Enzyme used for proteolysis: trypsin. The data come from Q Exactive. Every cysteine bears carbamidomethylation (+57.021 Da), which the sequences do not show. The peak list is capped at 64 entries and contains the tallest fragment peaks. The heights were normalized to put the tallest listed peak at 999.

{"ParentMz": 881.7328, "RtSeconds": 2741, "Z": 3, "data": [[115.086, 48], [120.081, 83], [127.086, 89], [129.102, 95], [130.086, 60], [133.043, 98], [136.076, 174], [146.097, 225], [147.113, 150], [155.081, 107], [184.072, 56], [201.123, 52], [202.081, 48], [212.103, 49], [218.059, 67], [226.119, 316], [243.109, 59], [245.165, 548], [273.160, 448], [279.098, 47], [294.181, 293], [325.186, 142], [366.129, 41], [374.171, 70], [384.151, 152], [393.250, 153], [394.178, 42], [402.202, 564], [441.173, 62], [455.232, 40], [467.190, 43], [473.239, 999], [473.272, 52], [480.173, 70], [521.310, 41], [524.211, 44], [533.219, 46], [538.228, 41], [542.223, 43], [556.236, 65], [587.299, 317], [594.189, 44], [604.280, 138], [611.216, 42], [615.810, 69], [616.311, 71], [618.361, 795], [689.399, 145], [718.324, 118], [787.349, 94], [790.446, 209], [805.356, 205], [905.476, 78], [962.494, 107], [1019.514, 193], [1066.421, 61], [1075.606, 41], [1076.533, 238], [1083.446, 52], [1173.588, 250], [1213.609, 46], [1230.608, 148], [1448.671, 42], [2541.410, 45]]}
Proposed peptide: (+26)-VFEAMNSYDLGCGPGGGDTAPQVFK - 0.85
Monoisotopic mass: 2642.1781 Da | Cleavages seen: 20 of 24 | Residues the ladder does not order: V1-F2, Y8-D9, L10-C12
Marked peaks:
mz,ion
147.113,y1
294.181,y2
393.250,y3
521.310,y4
618.361,y5
689.399,y6
790.446,y7
905.476,y8
962.494,y9
1019.514,y10
1076.533,y11
1173.588,y12
587.299,y12++
1230.608,y13
615.810,y13++
273.160,b2
402.202,b3
473.239,b4
604.280,b5
718.324,b6
805.356,b7
1083.446,b9
129.102,y1-H2O
130.086,y1-NH3
455.232,b4-H2O
787.349,b7-H2O
1066.421,b9-NH3
245.165,a2
127.086,int. GP-CO
155.081,int. GP
184.072,int. NS-H2O
202.081,int. NS
212.103,int. GPG
218.059,int. GC
226.119,int. PQ
279.098,int. YD
325.186,int. PQV
366.129,int. SYD
384.151,int. PGGGD
480.173,int. NSYD
120.081,F immonium
133.043,C(cam) immonium
136.076,Y immonium
616.311,y13++ iso1